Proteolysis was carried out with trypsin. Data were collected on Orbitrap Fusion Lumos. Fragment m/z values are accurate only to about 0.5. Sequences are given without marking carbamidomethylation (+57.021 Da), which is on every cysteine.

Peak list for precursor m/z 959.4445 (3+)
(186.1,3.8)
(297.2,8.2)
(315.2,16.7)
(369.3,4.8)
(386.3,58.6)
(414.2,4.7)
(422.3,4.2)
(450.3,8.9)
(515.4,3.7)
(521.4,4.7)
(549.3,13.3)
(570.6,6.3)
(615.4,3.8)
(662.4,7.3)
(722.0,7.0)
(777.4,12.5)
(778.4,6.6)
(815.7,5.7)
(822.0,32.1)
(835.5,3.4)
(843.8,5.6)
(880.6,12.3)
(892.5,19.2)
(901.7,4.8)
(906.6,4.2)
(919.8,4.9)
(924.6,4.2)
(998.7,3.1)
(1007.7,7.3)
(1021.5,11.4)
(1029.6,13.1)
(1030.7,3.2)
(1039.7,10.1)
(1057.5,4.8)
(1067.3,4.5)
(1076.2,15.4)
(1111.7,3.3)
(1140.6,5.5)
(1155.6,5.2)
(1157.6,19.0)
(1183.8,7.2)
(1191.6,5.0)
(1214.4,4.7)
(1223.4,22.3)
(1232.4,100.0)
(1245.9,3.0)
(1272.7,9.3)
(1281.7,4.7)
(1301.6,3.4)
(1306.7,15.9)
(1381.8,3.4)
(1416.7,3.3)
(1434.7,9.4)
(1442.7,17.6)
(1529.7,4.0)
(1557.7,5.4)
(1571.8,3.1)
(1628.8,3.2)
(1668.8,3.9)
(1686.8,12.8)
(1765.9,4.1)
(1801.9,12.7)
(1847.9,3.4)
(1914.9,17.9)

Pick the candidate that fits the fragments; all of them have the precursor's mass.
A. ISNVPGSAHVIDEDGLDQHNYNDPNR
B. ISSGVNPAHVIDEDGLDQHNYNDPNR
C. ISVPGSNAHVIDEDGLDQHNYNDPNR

Best fit: A

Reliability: 99%
Matched peaks: 386.3 -> y3 +PNR; 615.4 -> y5 +ND; 892.5 -> y7 +NY; 1029.6 -> y8 +H; 515.4 -> y8^2+; 1157.6 -> y9 +Q; 1272.7 -> y10 +D; 1442.7 -> y12 +GL; 722.0 -> y12^2+; 1557.7 -> y13 +D; 1686.8 -> y14 +E; 1801.9 -> y15 +D; 1914.9 -> y16 +I; 1007.7 -> y17^2+ +V; 1076.2 -> y18^2+ +H; 1111.7 -> y19^2+ +A; 1183.8 -> y21^2+ +GS; 1232.4 -> y22^2+ +P; 822.0 -> y22^3+; 1281.7 -> y23^2+ +V; 315.2 -> b3 +ISN; 414.2 -> b4 +V; 1434.7 -> b14; 1847.9 -> b18; 924.6 -> b18^2+; 369.3 -> y3-NH3; 1140.6 -> y9-NH3; 1668.8 -> y14-H2O; 998.7 -> y17-H2O^2+; 1223.4 -> y22-H2O^2+; 297.2 -> b3-H2O; 1416.7 -> b14-H2O; 1030.7 -> y8 isotope